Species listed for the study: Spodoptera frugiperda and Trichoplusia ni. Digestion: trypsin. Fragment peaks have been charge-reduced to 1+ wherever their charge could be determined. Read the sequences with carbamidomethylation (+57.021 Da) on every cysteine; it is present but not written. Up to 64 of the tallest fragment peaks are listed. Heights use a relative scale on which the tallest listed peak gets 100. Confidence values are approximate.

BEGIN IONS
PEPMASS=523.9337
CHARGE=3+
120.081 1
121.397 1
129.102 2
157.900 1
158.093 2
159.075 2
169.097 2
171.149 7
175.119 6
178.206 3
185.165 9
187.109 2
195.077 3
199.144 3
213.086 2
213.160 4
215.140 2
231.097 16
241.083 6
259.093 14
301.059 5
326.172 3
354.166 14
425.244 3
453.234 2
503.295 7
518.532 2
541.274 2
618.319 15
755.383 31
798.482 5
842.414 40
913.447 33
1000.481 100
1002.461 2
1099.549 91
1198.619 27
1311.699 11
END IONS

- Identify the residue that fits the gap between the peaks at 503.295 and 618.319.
  With a residue mass of 115.027, aspartate (D) matches the gap of 115.024.

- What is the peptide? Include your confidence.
  EELVVSASHDNTIR, probability 99%

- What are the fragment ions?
  1000.481 is y9, 1099.549 is y10, 842.414 is y7, 913.447 is y8, 755.383 is y6, 1198.619 is y11, 231.097 is a2, 618.319 is y5, 354.166 is b3-H2O, 259.093 is b2, 1311.699 is y12, 185.165 is internal LV-CO, 503.295 is y4, 171.149 is internal VV-CO, 241.083 is b2-H2O, 175.119 is y1, 213.160 is internal LV, 199.144 is internal VV, 453.234 is b4-H2O, 541.274 is y10-H2O²⁺, 159.075 is internal SA, 169.097 is internal VS-H2O, 187.109 is internal VS, 158.093 is y1-NH3, 215.140 is internal TI

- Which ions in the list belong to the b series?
  b2.

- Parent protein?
  TAF5-like RNA polymerase II p300/CBP-associated factor-associated factor 65 kDa subunit 5L (LOC113496328, A0A7E5VSG9, Trichoplusia ni), residues 409 to 422.